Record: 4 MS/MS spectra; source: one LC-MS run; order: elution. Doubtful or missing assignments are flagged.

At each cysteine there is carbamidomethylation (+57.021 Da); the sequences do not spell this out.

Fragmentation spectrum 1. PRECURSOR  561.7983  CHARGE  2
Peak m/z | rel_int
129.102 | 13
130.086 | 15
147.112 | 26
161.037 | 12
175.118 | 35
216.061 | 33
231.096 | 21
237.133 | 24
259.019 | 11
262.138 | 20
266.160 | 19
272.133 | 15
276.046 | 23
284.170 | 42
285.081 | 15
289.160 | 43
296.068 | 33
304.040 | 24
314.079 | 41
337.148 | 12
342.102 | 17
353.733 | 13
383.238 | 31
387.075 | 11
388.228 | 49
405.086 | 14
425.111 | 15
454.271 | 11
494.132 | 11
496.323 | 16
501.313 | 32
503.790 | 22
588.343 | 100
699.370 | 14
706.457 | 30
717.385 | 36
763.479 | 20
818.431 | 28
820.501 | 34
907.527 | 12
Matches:
  (+43.01)-GDSGGPLIVHK: 85%
Calculated monoisotopic mass: 1121.5829 Da
Bonds covered: 8 of 10
Protein match: Complement factor B (CFB, P00751)
Location: 697-707
Residues whose order the peaks leave open: G1-D2, P6-L7
Interpreted peaks: 284.17 = y2, 820.50 = y8, 216.06 = b2, 383.24 = y3, 706.46 = y6, 147.11 = y1, 763.48 = y7, 266.16 = y2-H2O, 342.10 = b4-H2O, 496.32 = y4, 285.08 = b3-H2O, 130.09 = y1-NH3, 129.10 = y1-H2O, 353.73 = y6++, 907.53 = y9, 454.27 = y9++

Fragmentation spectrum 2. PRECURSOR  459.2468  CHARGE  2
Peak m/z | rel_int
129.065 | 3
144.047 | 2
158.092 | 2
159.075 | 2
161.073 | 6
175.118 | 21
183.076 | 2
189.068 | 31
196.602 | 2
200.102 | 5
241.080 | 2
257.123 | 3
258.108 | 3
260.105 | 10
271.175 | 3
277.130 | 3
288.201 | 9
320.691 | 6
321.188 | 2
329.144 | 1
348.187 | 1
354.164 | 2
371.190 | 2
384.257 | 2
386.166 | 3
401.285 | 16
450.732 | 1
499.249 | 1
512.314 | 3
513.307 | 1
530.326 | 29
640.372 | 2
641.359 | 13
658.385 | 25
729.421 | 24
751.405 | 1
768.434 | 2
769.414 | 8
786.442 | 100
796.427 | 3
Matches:
  QMLQEIR: 35%
  QEAGMLLR: 20%
  MAGLQELR: 15%
Another sequence also explains some of the peaks.
Interpreted peaks (top candidate): 658.39 = y5, 175.12 = y1, 641.36 = y5-NH3, 260.11 = b2, 288.20 = y2, 320.69 = y5-H2O++, 271.18 = y2-NH3, 158.09 = y1-NH3, 640.37 = y5-H2O, 321.19 = y5-NH3++, 371.19 = int(LQE), 450.73 = precursor-NH3++

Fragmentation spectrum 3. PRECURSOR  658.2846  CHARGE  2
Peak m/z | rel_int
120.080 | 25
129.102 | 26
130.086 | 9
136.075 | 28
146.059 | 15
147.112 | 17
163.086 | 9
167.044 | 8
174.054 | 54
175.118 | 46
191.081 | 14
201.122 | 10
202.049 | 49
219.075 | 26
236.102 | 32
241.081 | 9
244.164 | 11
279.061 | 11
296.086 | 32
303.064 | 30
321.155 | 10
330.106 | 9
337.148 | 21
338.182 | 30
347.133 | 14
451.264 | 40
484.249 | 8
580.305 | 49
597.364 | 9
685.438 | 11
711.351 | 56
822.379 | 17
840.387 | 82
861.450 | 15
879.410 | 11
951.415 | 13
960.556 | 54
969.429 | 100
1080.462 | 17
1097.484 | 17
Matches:
  W(+31.99)QEEMELYR: 90%
Calculated monoisotopic mass: 1314.5551 Da
Bonds covered: 8 of 8
Protein match: Apolipoprotein A-I (APOA1, P02647)
Location: 132-140
Residues whose order the peaks leave open: none
Interpreted peaks: 969.43 = y7, 840.39 = y6, 711.35 = y5, 580.31 = y4, 175.12 = y1, 451.26 = y3, 338.18 = y2, 136.08 = immonium Y, 1097.48 = y8, 1080.46 = y8-NH3, 822.38 = y6-H2O, 347.13 = b2, 191.08 = a1, 951.42 = y7-H2O, 321.16 = y2-NH3, 330.11 = b2-NH3

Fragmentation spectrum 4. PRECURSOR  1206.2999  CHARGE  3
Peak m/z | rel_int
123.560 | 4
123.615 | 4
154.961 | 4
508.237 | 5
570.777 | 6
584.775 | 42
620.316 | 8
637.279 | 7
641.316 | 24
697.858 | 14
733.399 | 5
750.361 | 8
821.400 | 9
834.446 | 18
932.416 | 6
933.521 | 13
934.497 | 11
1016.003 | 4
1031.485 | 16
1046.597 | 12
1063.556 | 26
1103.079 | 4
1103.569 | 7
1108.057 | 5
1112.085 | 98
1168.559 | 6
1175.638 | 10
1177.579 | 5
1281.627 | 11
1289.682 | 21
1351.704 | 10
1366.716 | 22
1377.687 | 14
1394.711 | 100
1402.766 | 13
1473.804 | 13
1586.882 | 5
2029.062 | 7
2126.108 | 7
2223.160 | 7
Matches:
  (+43.01)-SGNTFRPEVHLLPPPSEELALNELVTLTCLAR: 70%
Interpreted peaks: 1394.71 = b12, 1112.09 = y20++, 584.78 = b10++, 1063.56 = y19++, 641.32 = b11++, 1366.72 = a12, 1289.68 = y11, 834.45 = y7, 1031.49 = b9, 697.86 = b12++, 1377.69 = b12-NH3, 1402.77 = y12, 1473.80 = y13, 933.52 = y8, 1046.60 = y9, 1281.63 = b11, 1175.64 = y10, 620.32 = y5, 1103.57 = y20-NH3++, 637.28 = int(PPPSEE), 2223.16 = y20, 2126.11 = y19, 2029.06 = y18, 932.42 = b8, 1586.88 = y14, 733.40 = y6, 1108.06 = b20++, 508.24 = int(PPPSE), 1103.08 = y20-H2O++, 1016.00 = b18++

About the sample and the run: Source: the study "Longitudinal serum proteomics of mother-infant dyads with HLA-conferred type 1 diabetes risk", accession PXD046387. The sample material stems from Homo sapiens. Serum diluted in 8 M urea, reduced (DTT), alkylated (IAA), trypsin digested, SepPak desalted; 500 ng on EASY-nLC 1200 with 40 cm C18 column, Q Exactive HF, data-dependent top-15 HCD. Peptides were produced with trypsin as the protease. For these measurements the instrument was Q Exactive HF and fragmentation was done by HCD.